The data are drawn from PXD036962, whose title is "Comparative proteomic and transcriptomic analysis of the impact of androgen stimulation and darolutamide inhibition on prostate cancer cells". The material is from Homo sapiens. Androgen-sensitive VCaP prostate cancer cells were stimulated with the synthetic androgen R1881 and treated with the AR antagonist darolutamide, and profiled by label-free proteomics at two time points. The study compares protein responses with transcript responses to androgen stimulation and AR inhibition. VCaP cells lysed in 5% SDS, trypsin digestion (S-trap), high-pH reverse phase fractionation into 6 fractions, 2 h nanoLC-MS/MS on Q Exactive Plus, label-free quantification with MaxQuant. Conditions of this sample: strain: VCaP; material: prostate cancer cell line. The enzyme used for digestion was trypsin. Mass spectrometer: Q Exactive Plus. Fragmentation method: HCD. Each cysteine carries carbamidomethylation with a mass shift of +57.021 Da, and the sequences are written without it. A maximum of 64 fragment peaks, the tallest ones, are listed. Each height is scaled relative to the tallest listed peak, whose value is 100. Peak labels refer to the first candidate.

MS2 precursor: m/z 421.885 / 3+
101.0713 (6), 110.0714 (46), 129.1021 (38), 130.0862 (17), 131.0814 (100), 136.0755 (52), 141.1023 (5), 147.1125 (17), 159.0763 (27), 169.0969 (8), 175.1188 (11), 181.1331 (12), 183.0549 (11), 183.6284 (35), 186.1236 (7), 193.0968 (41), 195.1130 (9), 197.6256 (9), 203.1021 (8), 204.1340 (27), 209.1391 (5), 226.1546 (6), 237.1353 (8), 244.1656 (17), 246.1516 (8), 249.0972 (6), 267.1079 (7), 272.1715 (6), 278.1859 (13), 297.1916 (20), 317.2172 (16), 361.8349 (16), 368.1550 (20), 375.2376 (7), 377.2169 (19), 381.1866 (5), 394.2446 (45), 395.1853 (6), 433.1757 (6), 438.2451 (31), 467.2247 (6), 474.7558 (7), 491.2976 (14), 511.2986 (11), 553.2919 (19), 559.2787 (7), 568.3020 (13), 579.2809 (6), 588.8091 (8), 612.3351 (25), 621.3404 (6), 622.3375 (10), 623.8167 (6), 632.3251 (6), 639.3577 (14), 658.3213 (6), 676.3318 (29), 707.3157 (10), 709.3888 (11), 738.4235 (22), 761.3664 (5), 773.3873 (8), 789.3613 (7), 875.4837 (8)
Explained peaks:
131.0814	a2
110.0714	imm. H
129.1021	y1-H2O
438.2451	y8 2+
204.1340	y2
159.0763	b2
738.4235	y7
368.1550	int(TEH)
553.2919	y10 2+
147.1125	y1
130.0862	y1-NH3
317.2172	y3
639.3577	y6
511.2986	y5
588.8091	y11 2+
875.4837	y8
186.1236	y2-H2O
632.3251	parent 2+
467.2247	int(TEHV)
101.0713	imm. Q
Potential peptides:
- SATEHVQGHLGK	99%
Mods: none | Calculated mass: 1262.6367 Da | Source protein: Beta-adrenergic receptor kinase 1 (GRK2, P25098) | Neutral mass: 1262.633 Da | Order taken from the database: T3-E4, G8-H9
Probably co-isolated: KAPPPPPTSM(ox)PK, 3+, precursor 421.90. Ions: y2 244.1656, b3 297.1916, b4 394.2446, b5 491.2976, y5 579.2809, y6 676.3318, y7 773.3873